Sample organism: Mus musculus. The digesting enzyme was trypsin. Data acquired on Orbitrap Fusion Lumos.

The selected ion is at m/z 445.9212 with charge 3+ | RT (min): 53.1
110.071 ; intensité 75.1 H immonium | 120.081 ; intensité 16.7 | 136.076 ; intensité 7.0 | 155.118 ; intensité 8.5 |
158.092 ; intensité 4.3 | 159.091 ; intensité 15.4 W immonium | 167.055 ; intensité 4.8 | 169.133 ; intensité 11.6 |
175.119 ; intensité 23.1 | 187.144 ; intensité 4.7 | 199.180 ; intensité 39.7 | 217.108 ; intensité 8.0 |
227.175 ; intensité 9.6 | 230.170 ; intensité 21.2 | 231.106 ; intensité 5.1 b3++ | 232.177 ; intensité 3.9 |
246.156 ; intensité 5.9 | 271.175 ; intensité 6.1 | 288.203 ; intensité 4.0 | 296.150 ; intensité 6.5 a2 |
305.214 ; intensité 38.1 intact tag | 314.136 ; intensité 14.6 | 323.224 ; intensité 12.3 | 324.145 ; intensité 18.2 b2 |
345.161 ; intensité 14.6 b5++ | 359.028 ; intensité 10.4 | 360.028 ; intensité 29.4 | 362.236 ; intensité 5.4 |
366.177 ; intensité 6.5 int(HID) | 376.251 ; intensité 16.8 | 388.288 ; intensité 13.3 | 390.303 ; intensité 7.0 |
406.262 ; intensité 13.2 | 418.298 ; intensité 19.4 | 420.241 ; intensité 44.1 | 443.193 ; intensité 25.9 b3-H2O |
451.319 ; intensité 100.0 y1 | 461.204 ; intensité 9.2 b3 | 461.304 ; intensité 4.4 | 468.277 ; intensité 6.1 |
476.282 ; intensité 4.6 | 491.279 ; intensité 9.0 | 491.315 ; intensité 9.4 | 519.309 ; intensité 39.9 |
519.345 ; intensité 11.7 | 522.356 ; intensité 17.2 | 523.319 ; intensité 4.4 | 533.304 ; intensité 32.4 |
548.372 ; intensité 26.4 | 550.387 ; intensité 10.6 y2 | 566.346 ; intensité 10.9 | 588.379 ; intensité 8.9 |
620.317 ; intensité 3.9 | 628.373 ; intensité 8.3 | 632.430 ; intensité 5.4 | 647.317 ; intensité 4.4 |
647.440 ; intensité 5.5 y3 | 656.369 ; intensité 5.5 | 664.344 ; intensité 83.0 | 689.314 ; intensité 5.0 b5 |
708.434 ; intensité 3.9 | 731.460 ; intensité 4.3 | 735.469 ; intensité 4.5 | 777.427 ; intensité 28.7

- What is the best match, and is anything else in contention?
  HWHIDPVK[TMTpro] (fairly confident)

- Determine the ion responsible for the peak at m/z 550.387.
  m/z 550.387: y2, the last 2 residues (VK), charge 1+.

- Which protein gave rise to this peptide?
  Beta-1,3-glucosyltransferase (B3glct, Q8BHT6), residues 456 to 463.

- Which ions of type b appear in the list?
  b2, b3 and b5.